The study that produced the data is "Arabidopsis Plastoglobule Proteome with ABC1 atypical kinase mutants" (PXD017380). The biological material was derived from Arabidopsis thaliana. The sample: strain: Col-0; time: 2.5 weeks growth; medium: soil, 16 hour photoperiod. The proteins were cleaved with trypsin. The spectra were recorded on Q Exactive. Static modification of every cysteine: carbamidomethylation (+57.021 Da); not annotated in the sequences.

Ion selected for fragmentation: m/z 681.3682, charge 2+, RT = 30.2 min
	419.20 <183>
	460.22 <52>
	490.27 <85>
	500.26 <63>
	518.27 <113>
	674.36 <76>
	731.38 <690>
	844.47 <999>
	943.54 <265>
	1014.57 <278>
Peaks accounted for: y5 460.22, y7 +TI 674.36, y8 +G 731.38, y9 +I 844.47, y10 +V 943.54, y11 +A 1014.57, b4 419.20, b5 +V 518.27, b5-18 500.26, a5 490.27
Top candidate: LSM(ox)AVIGTINGGGR
Chance of being right: 90%
Modifications: oxidation on M3; Chemical formula: C56H100N18O19S; Precursor error: +6.3 ppm; Intensity explained: 100%; Backbone bonds with an ion: 6 of 13; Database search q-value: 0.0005